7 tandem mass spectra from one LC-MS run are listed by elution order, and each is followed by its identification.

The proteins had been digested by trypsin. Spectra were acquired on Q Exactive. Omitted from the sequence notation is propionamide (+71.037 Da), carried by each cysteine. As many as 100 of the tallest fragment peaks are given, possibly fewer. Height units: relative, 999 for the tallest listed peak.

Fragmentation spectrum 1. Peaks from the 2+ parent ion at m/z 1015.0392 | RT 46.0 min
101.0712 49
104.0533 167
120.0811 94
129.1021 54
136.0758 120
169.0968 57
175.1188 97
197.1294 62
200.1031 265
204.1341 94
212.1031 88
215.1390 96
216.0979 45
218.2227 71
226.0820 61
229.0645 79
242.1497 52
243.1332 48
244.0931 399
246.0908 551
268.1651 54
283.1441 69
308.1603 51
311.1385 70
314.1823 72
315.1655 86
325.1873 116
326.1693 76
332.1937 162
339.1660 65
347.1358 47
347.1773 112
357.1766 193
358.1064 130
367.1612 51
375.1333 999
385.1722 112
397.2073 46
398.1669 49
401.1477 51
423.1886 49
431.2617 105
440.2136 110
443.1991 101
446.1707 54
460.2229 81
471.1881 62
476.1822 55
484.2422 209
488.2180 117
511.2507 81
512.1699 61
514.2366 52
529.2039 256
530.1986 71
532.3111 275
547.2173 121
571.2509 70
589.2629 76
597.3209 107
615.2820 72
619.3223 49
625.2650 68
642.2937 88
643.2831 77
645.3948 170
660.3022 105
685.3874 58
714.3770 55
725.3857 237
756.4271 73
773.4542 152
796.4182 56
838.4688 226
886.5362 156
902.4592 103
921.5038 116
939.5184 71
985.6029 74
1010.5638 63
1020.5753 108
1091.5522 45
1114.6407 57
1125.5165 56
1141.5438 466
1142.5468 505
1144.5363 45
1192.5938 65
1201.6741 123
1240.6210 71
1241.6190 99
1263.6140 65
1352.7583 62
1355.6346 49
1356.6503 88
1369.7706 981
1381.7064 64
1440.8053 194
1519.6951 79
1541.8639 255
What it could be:
#1 MNEITAPASEVIQITVQGK	99%
Chemical formula: C87H149N23O30S
Explained intensity: 57%
Matched peaks: 204.13 y2; 332.19 y3; 431.26 y4; 532.31 y5; 645.39 y6; 773.45 y7; 886.54 y8; 985.60 y9; 1114.64 y10; 1201.67 y11; 1369.77 y13; 685.39 y13++; 1440.81 y14; 1541.86 y15; 246.09 b2; 375.13 b3; 488.22 b4; 589.26 b5; 660.30 b6; 129.10 y1-H2O; 314.18 y3-H2O; 315.17 y3-NH3; 756.43 y7-NH3; 229.06 b2-NH3; 358.11 b3-NH3; 471.19 b4-NH3; 571.25 b5-H2O; 642.29 b6-H2O; 1125.52 b11-H2O; 347.14 a3; 460.22 a4; 169.10 internal AP; 197.13 internal IT-H2O; 215.14 internal IT; 216.10 internal NE-CO; 226.08 internal NE-H2O; 242.15 internal IQ; 243.13 internal EI; 244.09 internal NE; 339.17 internal NEI-H2O; 357.18 internal NEI; 385.17 internal PASE; 484.24 internal PASEV; 597.32 internal PASEVI; 101.07 imm Q; 104.05 imm M

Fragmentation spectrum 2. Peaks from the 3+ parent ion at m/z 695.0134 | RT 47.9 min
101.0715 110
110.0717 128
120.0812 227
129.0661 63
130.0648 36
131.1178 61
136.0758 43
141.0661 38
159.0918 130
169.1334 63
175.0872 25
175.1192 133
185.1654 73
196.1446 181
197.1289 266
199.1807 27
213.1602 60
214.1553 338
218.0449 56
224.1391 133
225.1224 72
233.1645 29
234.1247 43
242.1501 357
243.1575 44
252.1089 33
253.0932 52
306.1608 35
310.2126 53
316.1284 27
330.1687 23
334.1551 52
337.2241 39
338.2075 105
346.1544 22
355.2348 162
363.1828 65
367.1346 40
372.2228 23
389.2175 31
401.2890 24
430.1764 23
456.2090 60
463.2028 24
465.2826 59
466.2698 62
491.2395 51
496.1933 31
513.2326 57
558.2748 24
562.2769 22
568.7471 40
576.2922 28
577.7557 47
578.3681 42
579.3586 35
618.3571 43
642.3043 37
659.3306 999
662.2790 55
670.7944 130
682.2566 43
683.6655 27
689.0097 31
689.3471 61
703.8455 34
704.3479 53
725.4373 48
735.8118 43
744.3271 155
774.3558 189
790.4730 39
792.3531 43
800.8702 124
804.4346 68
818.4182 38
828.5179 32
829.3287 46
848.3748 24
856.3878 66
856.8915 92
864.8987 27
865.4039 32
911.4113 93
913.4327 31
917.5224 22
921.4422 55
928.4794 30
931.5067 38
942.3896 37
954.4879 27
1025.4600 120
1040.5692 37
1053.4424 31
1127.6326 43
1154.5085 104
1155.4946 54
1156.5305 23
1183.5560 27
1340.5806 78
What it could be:
#1 QLLQLFWENHDPAQGMR	90%
#2 QLLQIFWENHDPAQGMR	5%
The sequence fits with Ile and with Leu.
Chemical formula: C93H139N27O26S
Explained intensity: 72%
Matched peaks (first sequence): 175.12 y1; 306.16 y2; 363.18 y3; 491.24 y4; 562.28 y5; 659.33 y6; 330.17 y6++; 774.36 y7; 911.41 y8; 456.21 y8++; 1025.46 y9; 513.23 y9++; 1154.51 y10; 577.76 y10++; 1340.58 y11; 670.79 y11++; 744.33 y12++; 800.87 y13++; 864.90 y14++; 921.44 y15++; 242.15 b2; 355.23 b3; 346.15 y3-NH3; 642.30 y6-NH3; 568.75 y10-H2O++; 662.28 y11-NH3++; 735.81 y12-NH3++; 792.35 y13-NH3++; 856.39 y14-NH3++; 224.14 b2-H2O; 225.12 b2-NH3; 337.22 b3-H2O; 338.21 b3-NH3; 465.28 b4-H2O; 466.27 b4-NH3; 578.37 b5-H2O; 725.44 b6-H2O; 703.85 b11-H2O++; 101.07 a1; 214.16 a2; 689.01 precursor-H2O+++; 252.11 internal NH; 253.09 internal HD; 316.13 internal WE; 334.16 internal FW; 367.13 internal NHD; 389.22 internal QLF; 110.07 imm H; 120.08 imm F; 159.09 imm W; 689.35 precursor-H2O+++ isotope; 704.35 b11-H2O++ isotope; 856.89 y14-NH3++ isotope; 865.40 y14++ isotope

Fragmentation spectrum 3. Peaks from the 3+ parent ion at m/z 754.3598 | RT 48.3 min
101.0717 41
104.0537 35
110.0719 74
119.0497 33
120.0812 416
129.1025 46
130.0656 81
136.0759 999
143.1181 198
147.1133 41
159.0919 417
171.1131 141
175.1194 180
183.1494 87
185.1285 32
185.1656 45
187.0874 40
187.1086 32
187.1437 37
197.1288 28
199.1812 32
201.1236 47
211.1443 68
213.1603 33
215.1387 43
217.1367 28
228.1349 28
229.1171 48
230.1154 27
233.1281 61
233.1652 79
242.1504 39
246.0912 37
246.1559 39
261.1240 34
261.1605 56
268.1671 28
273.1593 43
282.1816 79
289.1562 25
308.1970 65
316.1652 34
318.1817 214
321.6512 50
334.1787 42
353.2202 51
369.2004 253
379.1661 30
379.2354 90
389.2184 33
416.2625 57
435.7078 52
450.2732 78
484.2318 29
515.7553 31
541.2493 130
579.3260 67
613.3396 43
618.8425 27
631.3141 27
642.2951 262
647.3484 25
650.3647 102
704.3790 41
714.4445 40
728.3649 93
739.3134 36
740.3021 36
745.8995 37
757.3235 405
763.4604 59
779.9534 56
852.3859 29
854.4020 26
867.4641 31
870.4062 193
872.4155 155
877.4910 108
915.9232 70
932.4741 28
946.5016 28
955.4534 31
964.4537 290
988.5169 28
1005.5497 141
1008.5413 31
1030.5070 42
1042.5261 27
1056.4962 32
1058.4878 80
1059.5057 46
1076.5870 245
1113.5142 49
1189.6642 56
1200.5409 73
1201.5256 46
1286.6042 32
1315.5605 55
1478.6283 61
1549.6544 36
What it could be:
#1 GLYPPLAAYDSGWLDTGDGHR	99%
Chemical formula: C102H145N27O32
Explained intensity: 60%
Matched peaks: 175.12 y1; 369.20 y3; 484.23 y4; 541.25 y5; 642.30 y6; 321.65 y6++; 757.32 y7; 379.17 y7++; 870.41 y8; 435.71 y8++; 1056.50 y9; 1113.51 y10; 1200.54 y11; 1315.56 y12; 1478.63 y13; 1549.65 y14; 915.92 y17++; 964.45 y18++; 171.11 b2; 334.18 b3; 946.50 b9; 739.31 y7-H2O; 740.30 y7-NH3; 852.39 y8-H2O; 955.45 y18-H2O++; 316.17 b3-H2O; 143.12 a2; 183.15 internal PL-CO; 185.13 internal LA; 201.12 internal LD-CO; 211.14 internal PL; 229.12 internal LD; 233.13 internal YP-CO; 261.12 internal YP; 282.18 internal PLA; 308.20 internal PPL; 353.22 internal PLAA; 379.24 internal PPLA; 450.27 internal PPLAA; 613.34 internal PPLAAY; 631.31 internal PLAAYD; 110.07 imm H; 136.08 imm Y; 159.09 imm W

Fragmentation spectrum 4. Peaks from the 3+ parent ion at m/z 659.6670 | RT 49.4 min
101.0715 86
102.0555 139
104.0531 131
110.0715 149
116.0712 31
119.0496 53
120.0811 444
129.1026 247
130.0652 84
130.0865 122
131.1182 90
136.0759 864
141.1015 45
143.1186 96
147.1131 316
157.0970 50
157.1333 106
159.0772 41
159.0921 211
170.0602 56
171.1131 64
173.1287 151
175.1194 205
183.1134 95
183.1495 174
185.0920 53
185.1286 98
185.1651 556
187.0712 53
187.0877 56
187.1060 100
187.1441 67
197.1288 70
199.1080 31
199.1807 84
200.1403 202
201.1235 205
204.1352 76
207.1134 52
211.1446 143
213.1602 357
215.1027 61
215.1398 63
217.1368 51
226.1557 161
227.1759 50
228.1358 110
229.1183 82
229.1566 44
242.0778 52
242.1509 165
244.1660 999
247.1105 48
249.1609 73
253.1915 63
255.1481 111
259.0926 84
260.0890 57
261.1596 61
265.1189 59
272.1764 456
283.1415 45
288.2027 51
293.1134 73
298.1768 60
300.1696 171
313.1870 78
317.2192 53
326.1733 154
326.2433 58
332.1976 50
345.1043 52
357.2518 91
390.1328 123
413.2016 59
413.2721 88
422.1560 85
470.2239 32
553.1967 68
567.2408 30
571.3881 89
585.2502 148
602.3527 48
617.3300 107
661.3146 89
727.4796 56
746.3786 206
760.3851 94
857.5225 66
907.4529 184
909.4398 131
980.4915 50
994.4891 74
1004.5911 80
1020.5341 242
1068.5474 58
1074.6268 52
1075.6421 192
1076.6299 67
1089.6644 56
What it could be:
#1 LVISPLDGSDAYEEMIPK	99%
Chemical formula: C88H141N19O30S
Explained intensity: 45%
Matched peaks: 147.11 y1; 244.17 y2; 357.25 y3; 617.33 y5; 746.38 y6; 909.44 y7; 980.49 y8; 213.16 b2; 326.24 b3; 413.27 b4; 1068.55 b11; 129.10 y1-H2O; 130.09 y1-NH3; 226.16 y2-H2O; 300.17 y5-H2O++; 185.17 a2; 242.08 internal DGS-H2O; 260.09 internal DGS; 298.18 internal ISP; 326.17 internal PLD; 390.13 internal EEM; 413.20 internal SPLD; 422.16 internal YEE; 470.22 internal PLDGS; 553.20 internal YEEM; 585.25 internal PLDGSD; 102.06 imm E; 104.05 imm M; 136.08 imm Y

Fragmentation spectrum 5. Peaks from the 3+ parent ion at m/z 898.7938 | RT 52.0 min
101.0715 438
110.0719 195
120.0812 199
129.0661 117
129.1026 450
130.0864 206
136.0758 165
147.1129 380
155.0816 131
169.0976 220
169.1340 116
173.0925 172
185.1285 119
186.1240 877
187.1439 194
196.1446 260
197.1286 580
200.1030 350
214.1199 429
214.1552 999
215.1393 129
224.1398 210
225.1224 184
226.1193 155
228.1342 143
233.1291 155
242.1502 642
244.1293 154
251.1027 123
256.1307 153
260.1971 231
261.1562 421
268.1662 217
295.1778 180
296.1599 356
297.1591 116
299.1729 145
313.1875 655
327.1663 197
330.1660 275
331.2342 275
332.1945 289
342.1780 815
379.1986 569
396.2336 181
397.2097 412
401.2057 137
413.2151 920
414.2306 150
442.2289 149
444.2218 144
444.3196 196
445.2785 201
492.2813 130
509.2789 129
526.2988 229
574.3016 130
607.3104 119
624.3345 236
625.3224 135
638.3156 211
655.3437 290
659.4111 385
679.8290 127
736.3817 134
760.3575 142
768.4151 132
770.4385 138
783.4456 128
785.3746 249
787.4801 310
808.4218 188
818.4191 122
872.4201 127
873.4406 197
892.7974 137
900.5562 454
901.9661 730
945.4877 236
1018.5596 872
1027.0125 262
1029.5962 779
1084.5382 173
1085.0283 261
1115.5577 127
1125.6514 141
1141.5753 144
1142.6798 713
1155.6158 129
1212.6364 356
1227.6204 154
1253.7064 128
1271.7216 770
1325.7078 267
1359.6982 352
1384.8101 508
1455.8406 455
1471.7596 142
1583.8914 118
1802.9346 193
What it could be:
#1 QLATLDYSPAFQFGHPLSFELANK	99%
Chemical formula: C126H184N30O36
Explained intensity: 41%
Matched peaks: 147.11 y1; 261.16 y2; 332.19 y3; 445.28 y4; 808.42 y7; 1018.56 y9; 1155.62 y10; 1212.64 y11; 1359.70 y12; 1802.93 y16; 901.97 y16++; 945.49 y17++; 1027.01 y18++; 1084.54 y19++; 242.15 b2; 313.19 b3; 414.23 b4; 129.10 y1-H2O; 130.09 y1-NH3; 244.13 y2-NH3; 224.14 b2-H2O; 225.12 b2-NH3; 295.18 b3-H2O; 296.16 b3-NH3; 397.21 b4-NH3; 624.33 b6-H2O; 625.32 b6-NH3; 101.07 a1; 214.16 a2; 892.80 precursor-H2O+++; 256.13 internal SPA; 299.17 internal LAN; 330.17 internal TLD; 401.21 internal ATLD; 444.22 internal PAFQ; 110.07 imm H; 120.08 imm F; 136.08 imm Y
Further peaks fit a co-eluting peptide: NVQALEIELQSQLALK/2 at m/z 899.01, with 214.12 b2; 260.20 y2; 331.23 y3; 342.18 b3; 413.22 b4; 444.32 y4; 526.30 b5; 655.34 b6; 659.41 y6; 900.56 y8; 1029.60 y9; 1142.68 y10; 1271.72 y11; 1384.81 y12; 1455.84 y13

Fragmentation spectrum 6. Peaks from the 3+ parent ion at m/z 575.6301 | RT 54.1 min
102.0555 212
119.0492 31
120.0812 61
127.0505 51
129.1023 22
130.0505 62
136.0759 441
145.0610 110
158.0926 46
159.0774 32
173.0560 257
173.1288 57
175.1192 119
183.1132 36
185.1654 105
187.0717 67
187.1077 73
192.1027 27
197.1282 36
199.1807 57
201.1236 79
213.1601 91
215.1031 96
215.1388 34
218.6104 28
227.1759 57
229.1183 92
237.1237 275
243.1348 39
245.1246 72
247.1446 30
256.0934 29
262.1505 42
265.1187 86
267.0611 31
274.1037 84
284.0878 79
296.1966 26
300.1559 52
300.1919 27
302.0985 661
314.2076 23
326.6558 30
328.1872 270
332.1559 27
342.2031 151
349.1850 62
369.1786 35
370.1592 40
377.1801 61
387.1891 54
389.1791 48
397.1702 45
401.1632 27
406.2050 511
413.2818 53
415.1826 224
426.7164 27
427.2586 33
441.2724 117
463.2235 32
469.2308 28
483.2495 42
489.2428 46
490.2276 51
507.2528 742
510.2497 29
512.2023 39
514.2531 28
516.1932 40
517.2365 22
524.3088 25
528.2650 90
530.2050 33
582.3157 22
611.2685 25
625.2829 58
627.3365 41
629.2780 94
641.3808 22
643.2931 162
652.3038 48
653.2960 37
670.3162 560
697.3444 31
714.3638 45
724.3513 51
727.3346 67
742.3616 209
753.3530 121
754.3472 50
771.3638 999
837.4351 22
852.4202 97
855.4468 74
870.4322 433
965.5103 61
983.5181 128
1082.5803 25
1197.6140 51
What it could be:
#1 DGEILDVVVTYTASSR	99%
Chemical formula: C74H121N19O28
Explained intensity: 39%
Source protein: Legume lectin domain-containing protein (PIB30_007282, A0ABU6W6B9)
Position in protein: 191-206
Matched peaks: 175.12 y1; 262.15 y2; 349.19 y3; 983.52 y9; 1082.58 y10; 1197.61 y11; 173.06 b2; 302.10 b3; 415.18 b4; 528.27 b5; 643.29 b6; 742.36 b7; 158.09 y1-NH3; 245.12 y2-NH3; 332.16 y3-NH3; 965.51 y9-H2O; 284.09 b3-H2O; 397.17 b4-H2O; 625.28 b6-H2O; 724.35 b7-H2O; 145.06 a2; 274.10 a3; 387.19 a4; 714.36 a7; 300.16 internal GEI; 300.19 internal VVT; 328.19 internal LDV; 342.20 internal ILD; 427.26 internal LDVV; 441.27 internal ILDV; 102.06 imm E; 136.08 imm Y

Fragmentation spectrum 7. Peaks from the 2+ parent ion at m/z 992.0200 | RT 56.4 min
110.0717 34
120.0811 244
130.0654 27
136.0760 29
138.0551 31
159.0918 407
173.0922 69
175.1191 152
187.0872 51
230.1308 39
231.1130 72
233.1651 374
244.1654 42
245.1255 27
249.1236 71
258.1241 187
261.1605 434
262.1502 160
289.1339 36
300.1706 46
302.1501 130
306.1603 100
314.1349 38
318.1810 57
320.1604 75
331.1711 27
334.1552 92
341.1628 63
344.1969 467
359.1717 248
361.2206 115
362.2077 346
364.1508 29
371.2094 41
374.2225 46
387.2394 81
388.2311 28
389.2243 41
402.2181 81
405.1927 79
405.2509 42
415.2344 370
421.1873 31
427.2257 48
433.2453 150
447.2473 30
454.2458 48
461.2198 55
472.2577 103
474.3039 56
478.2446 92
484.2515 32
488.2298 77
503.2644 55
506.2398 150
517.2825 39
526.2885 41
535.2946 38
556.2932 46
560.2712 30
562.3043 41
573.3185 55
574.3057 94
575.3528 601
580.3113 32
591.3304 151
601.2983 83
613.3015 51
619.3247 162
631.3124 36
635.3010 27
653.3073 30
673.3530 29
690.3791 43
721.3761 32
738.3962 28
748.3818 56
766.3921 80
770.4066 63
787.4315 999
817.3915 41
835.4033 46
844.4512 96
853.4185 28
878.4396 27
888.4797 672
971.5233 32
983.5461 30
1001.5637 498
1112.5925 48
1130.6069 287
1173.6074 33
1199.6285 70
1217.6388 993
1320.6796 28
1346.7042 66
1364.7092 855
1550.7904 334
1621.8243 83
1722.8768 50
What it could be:
#1 LFTAWFSELTPDTLVSR	99%
Chemical formula: C93H139N21O27
Explained intensity: 84%
Matched peaks: 175.12 y1; 262.15 y2; 361.22 y3; 474.30 y4; 575.35 y5; 690.38 y6; 787.43 y7; 888.48 y8; 1001.56 y9; 1130.61 y10; 1217.64 y11; 1364.71 y12; 1550.79 y13; 1621.82 y14; 1722.88 y15; 261.16 b2; 362.21 b3; 433.25 b4; 619.32 b5; 766.39 b6; 853.42 b7; 245.13 y2-NH3; 673.35 y6-NH3; 770.41 y7-NH3; 983.55 y9-H2O; 1112.59 y10-H2O; 1199.63 y11-H2O; 1346.70 y12-H2O; 344.20 b3-H2O; 415.23 b4-H2O; 748.38 b6-H2O; 233.17 a2; 405.25 a4; 591.33 a5; 738.40 a6; 173.09 internal TA; 230.13 internal AW-CO; 231.11 internal FT-H2O; 249.12 internal FT; 258.12 internal AW; 302.15 internal FTA-H2O; 306.16 internal WF-CO; 314.13 internal TPD; 320.16 internal FTA; 334.16 internal WF; 341.16 internal TAW-H2O; 359.17 internal TAW; 364.15 internal FSE; 405.19 internal AWF; 421.19 internal WFS; 506.24 internal FTAW; 526.29 internal PDTLV; 120.08 imm F; 159.09 imm W